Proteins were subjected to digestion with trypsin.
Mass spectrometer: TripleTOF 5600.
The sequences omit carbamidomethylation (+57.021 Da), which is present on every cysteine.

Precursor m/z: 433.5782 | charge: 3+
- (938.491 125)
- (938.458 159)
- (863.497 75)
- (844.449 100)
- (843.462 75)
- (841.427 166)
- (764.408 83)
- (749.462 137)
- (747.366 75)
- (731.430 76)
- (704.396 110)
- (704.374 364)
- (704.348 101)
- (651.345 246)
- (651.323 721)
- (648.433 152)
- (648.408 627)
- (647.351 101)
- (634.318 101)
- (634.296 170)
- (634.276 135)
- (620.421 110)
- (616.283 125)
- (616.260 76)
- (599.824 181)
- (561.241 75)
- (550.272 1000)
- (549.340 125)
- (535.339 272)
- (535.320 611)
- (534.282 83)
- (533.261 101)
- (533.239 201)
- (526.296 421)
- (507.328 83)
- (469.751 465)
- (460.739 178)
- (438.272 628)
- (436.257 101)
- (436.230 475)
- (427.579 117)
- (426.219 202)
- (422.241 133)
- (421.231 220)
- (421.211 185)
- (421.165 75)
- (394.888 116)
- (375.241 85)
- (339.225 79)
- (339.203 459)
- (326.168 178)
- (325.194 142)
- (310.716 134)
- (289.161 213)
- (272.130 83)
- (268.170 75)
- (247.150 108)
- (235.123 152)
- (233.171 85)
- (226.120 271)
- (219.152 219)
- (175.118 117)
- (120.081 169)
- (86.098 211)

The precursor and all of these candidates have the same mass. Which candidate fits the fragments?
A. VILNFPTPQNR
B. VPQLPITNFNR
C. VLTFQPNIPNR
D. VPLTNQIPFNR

Option B, VPQLPITNFNR.

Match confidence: 99%
Matched peaks: y1+ 175.118, y2+ 289.161, y3+ 436.230, y4+ 550.272, y5+ 651.323, y5++ 326.168, y6+ 764.408, b3+ 325.194, b4+ 438.272, b5+ 535.320, b6+ 648.408, b7+ 749.462, b8+ 863.497, y4-NH3+ 533.239, y5-NH3+ 634.296, y6-NH3+ 747.366, y7-H2O+ 843.462, b7-H2O+ 731.430, a5+ 507.328, precursor-H2O+++ 427.579, int PQ 226.120, int PQL 339.203, int PQLP 436.257, int PQLPI 549.340, immonium L/I 86.098, immonium F 120.081